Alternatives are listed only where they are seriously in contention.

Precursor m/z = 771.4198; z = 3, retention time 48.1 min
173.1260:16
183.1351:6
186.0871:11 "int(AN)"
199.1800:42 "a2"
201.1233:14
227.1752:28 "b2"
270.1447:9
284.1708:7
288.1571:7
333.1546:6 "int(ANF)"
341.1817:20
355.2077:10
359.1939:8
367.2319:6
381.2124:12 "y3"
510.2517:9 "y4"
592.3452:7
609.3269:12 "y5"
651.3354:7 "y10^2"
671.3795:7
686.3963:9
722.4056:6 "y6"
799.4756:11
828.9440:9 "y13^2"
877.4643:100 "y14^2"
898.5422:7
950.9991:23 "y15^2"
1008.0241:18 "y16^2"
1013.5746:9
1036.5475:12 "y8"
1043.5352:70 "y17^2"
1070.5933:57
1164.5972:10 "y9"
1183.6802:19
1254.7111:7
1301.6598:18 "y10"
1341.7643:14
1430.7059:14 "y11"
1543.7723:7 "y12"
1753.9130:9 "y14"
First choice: LLANFPLLEHQWQIVESFK - near certain, 99%
Modifications: none
Calculated mass: 2311.2365 Da
Precursor mass error: +0.5 ppm
Order not shown by the fragments: W12-Q13, S17-K19

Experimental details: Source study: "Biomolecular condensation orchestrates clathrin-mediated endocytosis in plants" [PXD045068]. The sample analysed here came from Arabidopsis thaliana. Sample details: strain: PSB-D; material: cell suspension culture. The proteins underwent trypsin digestion. The data come from Q Exactive.